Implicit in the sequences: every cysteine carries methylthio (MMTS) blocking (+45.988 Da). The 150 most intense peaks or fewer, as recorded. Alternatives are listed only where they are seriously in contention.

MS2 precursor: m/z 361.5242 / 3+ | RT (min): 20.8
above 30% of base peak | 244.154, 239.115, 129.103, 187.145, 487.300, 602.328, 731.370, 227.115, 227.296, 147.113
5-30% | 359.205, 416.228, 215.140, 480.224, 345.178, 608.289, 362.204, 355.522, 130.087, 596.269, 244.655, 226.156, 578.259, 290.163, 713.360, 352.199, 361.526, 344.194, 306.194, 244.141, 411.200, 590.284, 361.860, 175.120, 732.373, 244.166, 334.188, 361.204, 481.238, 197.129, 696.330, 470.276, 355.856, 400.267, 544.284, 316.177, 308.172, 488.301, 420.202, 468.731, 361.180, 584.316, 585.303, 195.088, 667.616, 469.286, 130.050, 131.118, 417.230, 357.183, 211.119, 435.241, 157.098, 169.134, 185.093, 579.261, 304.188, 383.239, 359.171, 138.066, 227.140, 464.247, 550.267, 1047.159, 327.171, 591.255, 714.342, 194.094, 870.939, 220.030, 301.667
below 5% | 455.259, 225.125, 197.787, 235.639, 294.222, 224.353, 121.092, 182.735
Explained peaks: 147.113 -> y1; 244.166 -> y2; 400.267 -> y3; 487.300 -> y4; 244.154 -> y4++; 602.328 -> y5; 301.667 -> y5++; 731.370 -> y6; 239.115 -> b2; 352.199 -> b3; 481.238 -> b4; 596.269 -> b5; 420.202 -> b7++; 468.731 -> b8++; 129.103 -> y1-H2O; 130.087 -> y1-NH3; 226.156 -> y2-H2O; 227.140 -> y2-NH3; 383.239 -> y3-NH3; 469.286 -> y4-H2O; 470.276 -> y4-NH3; 235.639 -> y4-NH3++; 584.316 -> y5-H2O; 585.303 -> y5-NH3; 713.360 -> y6-H2O; 714.342 -> y6-NH3; 357.183 -> y6-H2O++; 464.247 -> y8-H2O++; 334.188 -> b3-H2O; 578.259 -> b5-H2O; 411.200 -> b7-H2O++; 211.119 -> a2; 355.522 -> parent-H2O+++; 361.526 -> parent+++; 187.145 -> TL-CO internal; 197.129 -> TL-H2O internal; 215.140 -> TL internal; 244.141 -> SR internal; 359.171 -> DSR internal; 244.655 -> y4++ M+1; 355.856 -> parent-H2O+++ M+1; 361.860 -> parent+++ M+1; 488.301 -> y4 M+1; 579.261 -> b5-H2O M+1; 732.373 -> y6 M+1
Peptide candidates: {"HTLEDSRPK": 0.99}
Modified residues: none; Elemental formula: C45H75N15O16; Error: -0.8 ppm; Intensity explained: 63%; Measured neutral mass: 1081.551 Da; Residues the ladder does not order: H1-T2

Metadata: The sample was obtained from Arabidopsis thaliana. Conditions of this sample: strain: Col-0; material: seedlings, 7-day-old; extract: streptavidin pull-down of biotinylated proteins, on-bead trypsin digest. Cleaved with trypsin. Recorded with HCD fragmentation (instrument: Orbitrap Exploris 480).